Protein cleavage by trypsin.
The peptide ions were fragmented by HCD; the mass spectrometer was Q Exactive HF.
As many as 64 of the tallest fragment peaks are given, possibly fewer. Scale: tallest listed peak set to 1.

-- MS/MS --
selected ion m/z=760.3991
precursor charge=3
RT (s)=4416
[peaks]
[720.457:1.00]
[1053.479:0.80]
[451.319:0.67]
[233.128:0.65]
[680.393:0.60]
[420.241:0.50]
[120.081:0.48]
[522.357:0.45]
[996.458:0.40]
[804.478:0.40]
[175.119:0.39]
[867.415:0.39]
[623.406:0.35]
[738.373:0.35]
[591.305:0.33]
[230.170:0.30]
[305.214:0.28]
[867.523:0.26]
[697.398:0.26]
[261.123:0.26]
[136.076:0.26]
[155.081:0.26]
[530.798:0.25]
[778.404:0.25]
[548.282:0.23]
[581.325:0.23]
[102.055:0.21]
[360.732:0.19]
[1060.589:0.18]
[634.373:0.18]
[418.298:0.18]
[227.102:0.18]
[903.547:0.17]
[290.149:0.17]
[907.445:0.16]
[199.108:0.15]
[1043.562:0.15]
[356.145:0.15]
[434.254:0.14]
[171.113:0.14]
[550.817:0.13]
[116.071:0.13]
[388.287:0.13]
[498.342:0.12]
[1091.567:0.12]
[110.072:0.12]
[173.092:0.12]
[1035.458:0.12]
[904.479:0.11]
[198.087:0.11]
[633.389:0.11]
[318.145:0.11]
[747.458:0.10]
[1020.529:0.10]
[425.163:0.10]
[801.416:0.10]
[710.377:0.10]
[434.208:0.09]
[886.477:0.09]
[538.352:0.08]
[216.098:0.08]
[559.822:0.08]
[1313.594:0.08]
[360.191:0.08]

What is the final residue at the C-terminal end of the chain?
Lysine, written K.

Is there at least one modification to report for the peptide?
Yes, as follows: a TMTpro tag on the N-terminus, deamidation on N1 and a TMTpro tag on K15.

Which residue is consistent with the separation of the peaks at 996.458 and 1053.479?
Here the gap is 57.021, a match for glycine (G) with its residue mass of 57.021.

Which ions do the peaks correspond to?
451.319 (y1 +K(tmtpro)) | 522.357 (y2 +A) | 623.406 (y3 +T) | 720.457 (y4 +P) | 360.732 (y4^2+) | 867.523 (y5 +F) | 420.241 (b1 +(tmtpro)-N(deam)) | 591.305 (b3 +GN) | 738.373 (b4 +F) | 867.415 (b5 +E) | 996.458 (b6 +E) | 1053.479 (b7 +G) | 1313.594 (b9 +PY) | 710.377 (a4) | 155.081 (int GP) | 171.113 (int PT-CO) | 173.092 (int TA) | 199.108 (int PT) | 233.128 (int PY-CO) | 261.123 (int PY) | 318.145 (int GPY) | 360.191 (int PYV) | 102.055 (imm E) | 120.081 (imm F) | 136.076 (imm Y) | 305.214 (intact tag)

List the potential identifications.
* (tmtpro)-N(deam)GNFEEGPYVFPTAK(tmtpro) - 0.98

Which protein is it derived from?
Protein DUF642 L-GALACTONO-1,4-LACTONE-RESPONSIVE GENE 1 (DGR1, Q9SSB7), residues 199 to 213; number of other genes with the same peptide: 1.

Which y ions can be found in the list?
y1, y2, y3, y4 and y5.

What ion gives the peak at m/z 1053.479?
m/z 1053.479 is assigned as b7, that is, the first 7 residues (NGNFEEG), charge 1+.